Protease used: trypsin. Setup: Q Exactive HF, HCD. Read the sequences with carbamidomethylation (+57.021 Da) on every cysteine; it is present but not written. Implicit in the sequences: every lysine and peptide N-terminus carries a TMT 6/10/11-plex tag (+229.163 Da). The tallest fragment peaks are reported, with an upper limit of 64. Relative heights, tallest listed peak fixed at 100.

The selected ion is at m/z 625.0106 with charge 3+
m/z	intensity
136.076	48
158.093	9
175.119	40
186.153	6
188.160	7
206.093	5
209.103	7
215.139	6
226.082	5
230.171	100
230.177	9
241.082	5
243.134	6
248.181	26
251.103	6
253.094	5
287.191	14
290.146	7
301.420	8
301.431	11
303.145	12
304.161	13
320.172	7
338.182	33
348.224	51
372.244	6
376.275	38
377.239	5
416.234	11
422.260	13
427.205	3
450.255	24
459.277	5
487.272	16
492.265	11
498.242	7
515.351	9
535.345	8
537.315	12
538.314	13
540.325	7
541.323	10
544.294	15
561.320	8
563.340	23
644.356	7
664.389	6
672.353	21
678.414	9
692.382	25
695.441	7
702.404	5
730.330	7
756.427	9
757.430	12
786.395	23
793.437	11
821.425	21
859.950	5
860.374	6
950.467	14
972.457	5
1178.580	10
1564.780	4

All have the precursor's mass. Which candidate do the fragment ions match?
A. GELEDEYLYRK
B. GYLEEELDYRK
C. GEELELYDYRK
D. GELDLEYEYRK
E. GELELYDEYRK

B; GYLEEELDYRK. Counting the matched b and y ions gives 6 for A, 10 for B, 7 for C, 8 for D and 6 for E.

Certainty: 99%
Fragment annotation:
230.171	whole tag
348.224	y3++
136.076	Y immonium
376.275	y1
692.382	b4
450.255	b2
563.340	b3
821.425	b5
950.467	b6
287.191	b1
422.260	a2
793.437	y4-NH3
1178.580	b8
678.414	y3-NH3
515.351	y2-NH3
535.345	a3
695.441	y3
664.389	a4
Likely co-fragmented peptide: GEAGQNLLETMAHDR [z=3] - y1 175.119, y2 290.146, b2 416.234, y3 427.205, b3 487.272, y4 498.242, b4 544.294, b5 672.353, y6 730.330, b6 786.395, y8 972.457